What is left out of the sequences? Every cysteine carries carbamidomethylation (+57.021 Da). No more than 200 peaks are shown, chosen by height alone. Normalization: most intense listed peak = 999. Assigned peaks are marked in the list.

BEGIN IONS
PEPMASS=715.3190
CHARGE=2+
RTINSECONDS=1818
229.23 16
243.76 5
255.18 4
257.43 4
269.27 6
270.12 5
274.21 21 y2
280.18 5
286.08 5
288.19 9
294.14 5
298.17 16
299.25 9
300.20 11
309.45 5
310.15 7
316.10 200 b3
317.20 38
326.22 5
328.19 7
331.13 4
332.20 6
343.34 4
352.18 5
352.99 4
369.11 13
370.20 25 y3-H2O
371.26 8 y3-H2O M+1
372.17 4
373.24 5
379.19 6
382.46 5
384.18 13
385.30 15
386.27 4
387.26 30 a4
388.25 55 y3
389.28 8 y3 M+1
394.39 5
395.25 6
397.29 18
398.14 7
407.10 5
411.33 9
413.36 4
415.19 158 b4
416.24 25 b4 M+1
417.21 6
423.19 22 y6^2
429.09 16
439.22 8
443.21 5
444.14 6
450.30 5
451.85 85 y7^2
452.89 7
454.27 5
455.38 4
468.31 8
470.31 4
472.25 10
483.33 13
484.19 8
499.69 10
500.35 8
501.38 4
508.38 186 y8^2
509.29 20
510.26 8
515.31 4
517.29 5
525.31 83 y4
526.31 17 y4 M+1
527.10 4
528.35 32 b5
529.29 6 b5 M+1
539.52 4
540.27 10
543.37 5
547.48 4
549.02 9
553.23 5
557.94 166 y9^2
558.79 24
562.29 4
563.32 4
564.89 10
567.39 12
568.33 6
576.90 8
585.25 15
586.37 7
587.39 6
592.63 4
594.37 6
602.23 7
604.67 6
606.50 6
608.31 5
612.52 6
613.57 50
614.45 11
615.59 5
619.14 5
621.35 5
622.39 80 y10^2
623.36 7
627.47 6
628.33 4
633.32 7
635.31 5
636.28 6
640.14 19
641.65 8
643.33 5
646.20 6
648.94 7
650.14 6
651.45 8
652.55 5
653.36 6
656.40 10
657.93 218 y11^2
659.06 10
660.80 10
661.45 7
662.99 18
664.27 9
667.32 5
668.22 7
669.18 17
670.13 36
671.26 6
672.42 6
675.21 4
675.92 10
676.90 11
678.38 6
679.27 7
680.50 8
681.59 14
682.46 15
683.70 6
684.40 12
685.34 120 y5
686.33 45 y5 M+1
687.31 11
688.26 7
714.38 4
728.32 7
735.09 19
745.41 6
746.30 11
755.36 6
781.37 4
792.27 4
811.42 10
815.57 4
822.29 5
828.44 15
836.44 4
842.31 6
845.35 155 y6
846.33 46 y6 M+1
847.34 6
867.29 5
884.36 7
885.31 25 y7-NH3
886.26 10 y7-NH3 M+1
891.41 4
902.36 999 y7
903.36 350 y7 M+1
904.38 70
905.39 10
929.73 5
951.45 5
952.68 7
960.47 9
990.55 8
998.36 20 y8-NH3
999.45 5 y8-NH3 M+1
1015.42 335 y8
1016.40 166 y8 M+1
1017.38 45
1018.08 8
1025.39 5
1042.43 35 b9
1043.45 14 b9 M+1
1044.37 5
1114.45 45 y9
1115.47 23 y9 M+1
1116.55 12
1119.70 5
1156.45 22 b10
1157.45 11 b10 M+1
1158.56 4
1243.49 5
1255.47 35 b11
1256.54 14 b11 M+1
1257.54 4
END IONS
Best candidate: DAEVIGCCHNVR
Match confidence: 0.99
Modifications: only the fixed ones
Error: -0.3 ppm
Source protein: Uncharacterized protein (TCDM_06825, V5BFQ6)
Protein's organism: Trypanosoma cruzi
Measured neutral mass: 1428.623 Da
Order taken from the database: none

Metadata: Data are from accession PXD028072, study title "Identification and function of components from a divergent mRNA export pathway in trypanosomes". Taxonomy: Trypanosoma cruzi Dm28c. Recorded for this sample: strain: Dm28c; treatment: pull-down bait TcSub2. Proteins were digested with trypsin. Instrument = LTQ Orbitrap XL ETD. Expect fragment mass errors of up to 0.5 m/z.